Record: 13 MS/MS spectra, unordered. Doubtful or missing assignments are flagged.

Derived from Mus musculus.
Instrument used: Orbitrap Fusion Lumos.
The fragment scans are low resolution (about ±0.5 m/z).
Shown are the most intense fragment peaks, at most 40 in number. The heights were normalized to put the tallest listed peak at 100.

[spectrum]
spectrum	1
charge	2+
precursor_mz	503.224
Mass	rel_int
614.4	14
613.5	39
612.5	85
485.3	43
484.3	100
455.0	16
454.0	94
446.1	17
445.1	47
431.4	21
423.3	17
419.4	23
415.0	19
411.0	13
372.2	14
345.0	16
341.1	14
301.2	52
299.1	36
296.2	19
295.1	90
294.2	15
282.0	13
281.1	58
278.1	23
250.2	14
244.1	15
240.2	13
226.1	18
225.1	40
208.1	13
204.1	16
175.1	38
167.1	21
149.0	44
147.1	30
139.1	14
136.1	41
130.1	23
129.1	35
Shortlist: {"SHS[Phospho]LEAPGK": "moderate", "S[Phospho]HSLEAPGK": "very low"}
The site of the modification is ambiguous.
Organism: Mus musculus
Labelled peaks (best match): 454.0 = precursor-H3PO4++ | 301.2 = y3+ | 225.1 = b2+ | 129.1 = y1-H2O+ | 147.1 = y1+ | 204.1 = y2+ | 294.2 = b3-H3PO4+ | 372.2 = y4+

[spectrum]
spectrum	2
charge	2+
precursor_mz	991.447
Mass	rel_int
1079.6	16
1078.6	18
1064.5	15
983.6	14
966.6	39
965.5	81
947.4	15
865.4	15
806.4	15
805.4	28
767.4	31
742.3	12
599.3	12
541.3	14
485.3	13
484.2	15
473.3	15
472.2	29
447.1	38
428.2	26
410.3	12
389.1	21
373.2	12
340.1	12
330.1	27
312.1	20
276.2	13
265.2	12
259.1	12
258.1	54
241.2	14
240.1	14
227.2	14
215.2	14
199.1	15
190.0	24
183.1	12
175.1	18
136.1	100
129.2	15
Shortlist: unassigned

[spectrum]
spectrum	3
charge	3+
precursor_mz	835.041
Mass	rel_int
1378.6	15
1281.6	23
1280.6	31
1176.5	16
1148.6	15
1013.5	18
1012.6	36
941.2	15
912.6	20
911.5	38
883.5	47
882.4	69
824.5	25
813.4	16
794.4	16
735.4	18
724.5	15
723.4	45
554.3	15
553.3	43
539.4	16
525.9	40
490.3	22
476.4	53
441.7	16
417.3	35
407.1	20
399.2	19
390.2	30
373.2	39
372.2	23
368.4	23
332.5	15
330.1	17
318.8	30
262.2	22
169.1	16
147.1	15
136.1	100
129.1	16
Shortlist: {"[Gln->pyro-Glu]-QGFPDRES[Phospho]PVSDLTSTGLYQDK": "very high"}
PTMs: cyclisation to pyroglutamate on the N-terminus and phosphorylation on S8 | Organism: Mus musculus | Residues the ladder does not order: Q1-G2, F3-E7, S8-P9, S11-D12, G17-L18
Labelled peaks: 136.1 = immonium Y | 882.4 = b8-H3PO4+ | 883.5 = b8-H3PO4+ isotope | 723.4 = y6+ | 553.3 = y4+ | 373.2 = y3-NH3+ | 911.5 = y8+ | 1012.6 = y9+ | 1280.6 = b12-H3PO4+ | 390.2 = y3+ | 824.5 = y7+ | 372.2 = y3-H2O+ | 1281.6 = b12-H3PO4+ isotope | 262.2 = y2+ | 490.3 = b9-H3PO4++ | 912.6 = y8+ isotope | 407.1 = b7++ | 1013.5 = y9+ isotope | 169.1 = b2+ | 539.4 = b9++ | 813.4 = b7+ | 441.7 = b8-H3PO4++ | 129.1 = y1-H2O+ | 1176.5 = b10+ | 1148.6 = a10+ | 1378.6 = b12+ | 724.5 = y6+ isotope | 147.1 = y1+ | 554.3 = y4+ isotope

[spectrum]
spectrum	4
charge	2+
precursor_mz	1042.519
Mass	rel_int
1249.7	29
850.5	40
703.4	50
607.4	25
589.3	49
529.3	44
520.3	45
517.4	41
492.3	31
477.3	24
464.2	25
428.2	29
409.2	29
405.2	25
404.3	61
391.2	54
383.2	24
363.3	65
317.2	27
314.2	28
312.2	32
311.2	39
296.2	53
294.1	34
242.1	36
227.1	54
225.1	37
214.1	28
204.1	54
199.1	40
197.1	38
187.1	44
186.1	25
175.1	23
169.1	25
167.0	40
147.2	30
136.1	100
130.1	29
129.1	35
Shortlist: {"QLS[Phospho]PESLGTLQFGELSLGK": "moderate", "QLSPES[Phospho]LGTLQFGELSLGK": "very low", "QLSPESLGT[Phospho]LQFGELSLGK": "very low"}
The site of the modification is ambiguous.
Organism: Mus musculus
Labelled peaks (best match): 404.3 = y4+ | 204.1 = y2+ | 391.2 = b3-H2O+ | 703.4 = y7+ | 517.4 = y5+ | 850.5 = y8+ | 311.2 = b3-H3PO4+ | 225.1 = b2-NH3+ | 242.1 = b2+ | 129.1 = y1-H2O+ | 147.2 = y1+ | 1249.7 = y12+ | 409.2 = b3+ | 214.1 = a2+ | 317.2 = y3+ | 607.4 = a5+ | 186.1 = y2-H2O+

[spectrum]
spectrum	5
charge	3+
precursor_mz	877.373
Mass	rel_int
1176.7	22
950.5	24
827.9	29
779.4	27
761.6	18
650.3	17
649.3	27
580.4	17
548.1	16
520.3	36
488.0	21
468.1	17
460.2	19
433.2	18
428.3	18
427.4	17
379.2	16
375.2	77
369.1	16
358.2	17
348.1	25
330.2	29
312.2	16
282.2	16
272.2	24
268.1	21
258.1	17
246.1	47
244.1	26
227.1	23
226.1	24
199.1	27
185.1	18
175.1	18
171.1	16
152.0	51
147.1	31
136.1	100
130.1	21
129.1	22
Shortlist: no peptide assigned

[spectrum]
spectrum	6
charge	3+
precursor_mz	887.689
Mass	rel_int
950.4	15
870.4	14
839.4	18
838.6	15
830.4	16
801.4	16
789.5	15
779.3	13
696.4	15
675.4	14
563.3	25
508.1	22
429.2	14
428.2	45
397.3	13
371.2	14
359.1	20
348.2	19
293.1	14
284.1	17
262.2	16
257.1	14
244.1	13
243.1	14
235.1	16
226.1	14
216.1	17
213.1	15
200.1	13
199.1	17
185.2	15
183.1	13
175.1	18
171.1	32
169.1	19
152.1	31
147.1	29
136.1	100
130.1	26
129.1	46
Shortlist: not identified

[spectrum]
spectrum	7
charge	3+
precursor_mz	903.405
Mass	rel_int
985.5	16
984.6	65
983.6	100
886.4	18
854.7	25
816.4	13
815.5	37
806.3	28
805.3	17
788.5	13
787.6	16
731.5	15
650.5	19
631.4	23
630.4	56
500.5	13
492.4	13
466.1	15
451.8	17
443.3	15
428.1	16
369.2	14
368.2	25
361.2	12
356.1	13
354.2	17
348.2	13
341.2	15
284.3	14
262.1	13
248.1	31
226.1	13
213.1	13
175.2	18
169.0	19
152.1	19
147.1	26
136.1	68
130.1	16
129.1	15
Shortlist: none found

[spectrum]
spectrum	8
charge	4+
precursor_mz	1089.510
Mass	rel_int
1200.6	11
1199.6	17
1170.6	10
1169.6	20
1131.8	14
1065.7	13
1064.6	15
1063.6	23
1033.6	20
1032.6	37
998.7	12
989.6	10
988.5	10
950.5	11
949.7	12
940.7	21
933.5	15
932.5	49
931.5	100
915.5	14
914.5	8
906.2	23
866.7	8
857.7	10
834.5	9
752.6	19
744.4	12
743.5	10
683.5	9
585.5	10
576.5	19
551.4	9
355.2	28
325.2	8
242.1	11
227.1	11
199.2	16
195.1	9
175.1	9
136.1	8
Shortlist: no reliable match

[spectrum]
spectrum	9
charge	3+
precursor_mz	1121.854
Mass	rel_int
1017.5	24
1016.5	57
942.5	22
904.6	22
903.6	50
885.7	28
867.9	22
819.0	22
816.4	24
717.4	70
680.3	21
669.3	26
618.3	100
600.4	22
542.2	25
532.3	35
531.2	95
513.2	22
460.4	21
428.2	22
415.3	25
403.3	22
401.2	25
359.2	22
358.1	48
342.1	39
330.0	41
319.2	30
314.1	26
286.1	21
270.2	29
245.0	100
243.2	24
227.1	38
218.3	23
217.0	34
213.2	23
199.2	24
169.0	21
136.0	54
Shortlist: none found

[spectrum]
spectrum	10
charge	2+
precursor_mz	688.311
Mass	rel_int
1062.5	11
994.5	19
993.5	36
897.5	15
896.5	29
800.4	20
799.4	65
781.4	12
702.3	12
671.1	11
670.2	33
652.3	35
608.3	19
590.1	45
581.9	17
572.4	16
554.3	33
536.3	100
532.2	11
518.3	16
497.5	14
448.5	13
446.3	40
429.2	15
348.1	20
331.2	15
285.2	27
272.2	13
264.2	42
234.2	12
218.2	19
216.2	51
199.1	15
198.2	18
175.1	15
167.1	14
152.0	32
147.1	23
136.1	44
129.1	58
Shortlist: {"SKS[Phospho]PPPPEEEAK": "very high"}
PTMs: phosphorylation on S3 | Organism: Mus musculus | Residues the ladder does not order: S1-K2, P7-E10
Labelled peaks: 799.4 = y7+ | 129.1 = y1-H2O+ | 216.2 = b2+ | 993.5 = y9+ | 896.5 = y8+ | 285.2 = b3-H3PO4+ | 147.1 = y1+ | 800.4 = y7+ isotope | 994.5 = y9+ isotope | 218.2 = y2+ | 198.2 = b2-H2O+ | 897.5 = y8+ isotope | 497.5 = y9++ | 781.4 = y7-H2O+ | 702.3 = y6+ | 1062.5 = y10-H3PO4+

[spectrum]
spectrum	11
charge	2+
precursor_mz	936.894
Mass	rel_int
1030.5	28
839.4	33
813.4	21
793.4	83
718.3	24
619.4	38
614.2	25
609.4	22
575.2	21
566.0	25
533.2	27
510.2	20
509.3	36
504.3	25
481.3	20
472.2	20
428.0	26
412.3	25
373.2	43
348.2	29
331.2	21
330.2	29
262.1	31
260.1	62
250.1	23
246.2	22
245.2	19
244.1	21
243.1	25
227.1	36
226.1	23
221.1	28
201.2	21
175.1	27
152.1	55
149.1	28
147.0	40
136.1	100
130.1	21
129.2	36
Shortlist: no peptide assigned

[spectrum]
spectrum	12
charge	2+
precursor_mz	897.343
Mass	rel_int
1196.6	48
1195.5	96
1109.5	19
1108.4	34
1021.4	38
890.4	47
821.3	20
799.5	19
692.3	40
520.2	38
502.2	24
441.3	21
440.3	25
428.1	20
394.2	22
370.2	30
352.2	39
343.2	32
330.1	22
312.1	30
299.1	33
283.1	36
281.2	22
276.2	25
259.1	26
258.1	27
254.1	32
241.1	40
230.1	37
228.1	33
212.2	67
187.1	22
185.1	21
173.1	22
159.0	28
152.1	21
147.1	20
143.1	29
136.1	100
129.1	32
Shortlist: {"AASASISSMS[Phospho]EGDEDEK": "high", "AASASISS[Phospho]MSEGDEDEK": "very low"}
The site of the modification is ambiguous.
PTMs: phosphorylation on S10 | Organism: Mus musculus | Residues the ladder does not order: A4-S10, G12-D13, E14-D15
Labelled peaks (best match): 1195.5 = y11-H3PO4+ | 212.2 = b3-H2O+ | 1196.6 = y11-H3PO4+ isotope | 890.4 = y8-H3PO4+ | 692.3 = y6+ | 520.2 = y4+ | 1021.4 = y9-H3PO4+ | 230.1 = b3+ | 283.1 = b4-H2O+ | 1108.4 = y10-H3PO4+ | 129.1 = y1-H2O+ | 370.2 = b5-H2O+ | 143.1 = b2+ | 258.1 = y2-H2O+ | 276.2 = y2+ | 502.2 = y4-H2O+ | 147.1 = y1+ | 821.3 = y7+ | 1109.5 = y10-H3PO4+ isotope

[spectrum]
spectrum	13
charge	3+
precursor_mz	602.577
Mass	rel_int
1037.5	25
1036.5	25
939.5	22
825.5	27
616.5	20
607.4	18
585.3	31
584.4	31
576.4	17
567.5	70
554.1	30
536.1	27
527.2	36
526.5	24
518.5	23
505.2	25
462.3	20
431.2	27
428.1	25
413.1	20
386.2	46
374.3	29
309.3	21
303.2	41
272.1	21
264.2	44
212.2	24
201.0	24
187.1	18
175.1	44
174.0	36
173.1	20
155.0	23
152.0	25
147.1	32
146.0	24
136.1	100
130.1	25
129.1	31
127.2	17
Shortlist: {"[Acetyl]-MEAGSGPPGGPGSES[Phospho]PNR": "high", "[Acetyl]-MEAGSGPPGGPGS[Phospho]ESPNR": "very low"}
The site of the modification is ambiguous.
PTMs: acetylation on the N-terminus and phosphorylation on S15 | Organism: Mus musculus | Residues the ladder does not order: S5-G6, P7-G10, P11-S15, P16-N17
Labelled peaks (best match): 567.5 = y12-H3PO4++ or y11++ | 386.2 = y3+ | 175.1 = y1+ | 303.2 = b2+ | 174.0 = b1+ | 584.4 = y5-H3PO4+ | 374.3 = b3+ | 431.2 = b4+ | 825.5 = y8-H3PO4+ | 1036.5 = y11-H3PO4+ | 146.0 = a1+ | 939.5 = y10-H3PO4+ | 272.1 = y2-NH3+ | 616.5 = y12++ | 462.3 = y8++ | 413.1 = b4-H2O+ or y8-H3PO4++ | 607.4 = y12-H2O++